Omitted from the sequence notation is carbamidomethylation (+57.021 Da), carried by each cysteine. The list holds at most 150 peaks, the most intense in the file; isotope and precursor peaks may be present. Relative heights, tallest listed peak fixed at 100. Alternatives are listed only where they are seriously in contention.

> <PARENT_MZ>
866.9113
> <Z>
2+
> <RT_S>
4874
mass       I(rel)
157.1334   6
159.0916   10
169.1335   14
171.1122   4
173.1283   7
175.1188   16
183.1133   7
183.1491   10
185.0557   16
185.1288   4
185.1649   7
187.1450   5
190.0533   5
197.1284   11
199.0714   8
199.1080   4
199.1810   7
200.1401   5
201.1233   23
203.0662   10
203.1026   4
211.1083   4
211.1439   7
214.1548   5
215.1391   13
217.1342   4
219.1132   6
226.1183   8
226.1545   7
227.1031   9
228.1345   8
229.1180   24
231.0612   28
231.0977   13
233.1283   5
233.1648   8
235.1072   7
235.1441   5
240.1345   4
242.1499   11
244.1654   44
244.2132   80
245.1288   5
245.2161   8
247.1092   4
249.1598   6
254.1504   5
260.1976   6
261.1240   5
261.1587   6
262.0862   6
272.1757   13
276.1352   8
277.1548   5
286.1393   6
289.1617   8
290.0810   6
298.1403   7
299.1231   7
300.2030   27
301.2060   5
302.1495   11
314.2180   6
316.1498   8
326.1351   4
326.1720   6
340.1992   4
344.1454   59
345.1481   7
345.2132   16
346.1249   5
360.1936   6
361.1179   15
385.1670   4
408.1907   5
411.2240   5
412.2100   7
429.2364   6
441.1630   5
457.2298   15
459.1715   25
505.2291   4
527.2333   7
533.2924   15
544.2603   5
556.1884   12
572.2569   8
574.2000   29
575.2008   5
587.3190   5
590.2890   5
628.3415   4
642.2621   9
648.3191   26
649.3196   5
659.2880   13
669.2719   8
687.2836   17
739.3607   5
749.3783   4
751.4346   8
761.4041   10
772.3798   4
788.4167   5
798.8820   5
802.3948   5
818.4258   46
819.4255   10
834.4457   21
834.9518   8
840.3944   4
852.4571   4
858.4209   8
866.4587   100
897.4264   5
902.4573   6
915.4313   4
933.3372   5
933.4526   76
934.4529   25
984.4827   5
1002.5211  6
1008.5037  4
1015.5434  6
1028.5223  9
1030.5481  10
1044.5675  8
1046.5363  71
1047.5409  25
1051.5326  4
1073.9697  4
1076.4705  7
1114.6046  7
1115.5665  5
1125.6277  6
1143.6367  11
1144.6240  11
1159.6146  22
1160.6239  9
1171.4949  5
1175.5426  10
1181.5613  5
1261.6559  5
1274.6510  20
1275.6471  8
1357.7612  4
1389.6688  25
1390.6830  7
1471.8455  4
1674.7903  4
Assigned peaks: internal-GI = 171.1122 | internal-TP = 199.1080 | internal-DL-CO = 201.1233 | a2 = 203.0662 | internal-TT = 203.1026 | y2-H2O = 226.1545 | internal-DL = 229.1180 | b2 = 231.0612 | y2 = 244.1654 | internal-LDG = 286.1393 | a3 = 316.1498 | b3-H2O = 326.1351 | b3 = 344.1454 | b3 isotope = 345.1481 | y3 = 345.2132 | y4-NH3 = 429.2364 | b4-H2O = 441.1630 | internal-LDDL = 457.2298 | b4 = 459.1715 | y5 = 533.2924 | b5-H2O = 556.1884 | b5 = 574.2000 | b5 isotope = 575.2008 | y6 = 648.3191 | y6 isotope = 649.3196 | a6 = 659.2880 | b6-H2O = 669.2719 | b6 = 687.2836 | y7 = 761.4041 | y8 = 818.4258 | y8 isotope = 819.4255 | y9 = 933.4526 | y9 isotope = 934.4529 | y10-H2O = 1028.5223 | y10 = 1046.5363 | y10 isotope = 1047.5409 | y11 = 1159.6146 | y11 isotope = 1160.6239 | y12 = 1274.6510 | y12 isotope = 1275.6471 | y13 = 1389.6688 | y13 isotope = 1390.6830
Proposed peptide: DDLDDLLDGIDSTTPK
Reliability: confident
Modified residues: none | Calculated mass: 1731.8051 Da | Mass error: +1.7 ppm | Matched intensity: 46% | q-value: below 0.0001 | Source protein: LIM zinc finger domain containing protein (EHI_022960, C4LUK9) | Location: 199-214 | Species: Entamoeba histolytica | Residues whose order the peaks leave open: S12-T13, P15-K16

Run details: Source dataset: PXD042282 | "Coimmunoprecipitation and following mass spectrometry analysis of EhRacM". Biological source: Entamoeba histolytica HM-1:IMSS. Sample details: strain: HM-1:IMSS; material: trophozoites; genotype: empty vector (pEhEx-HA mock); treatment: DSP crosslinking; medium: BIS medium; extract: anti-HA co-immunoprecipitation eluate. Protein digestion was performed with trypsin. Instrument for these spectra: Orbitrap Fusion Lumos.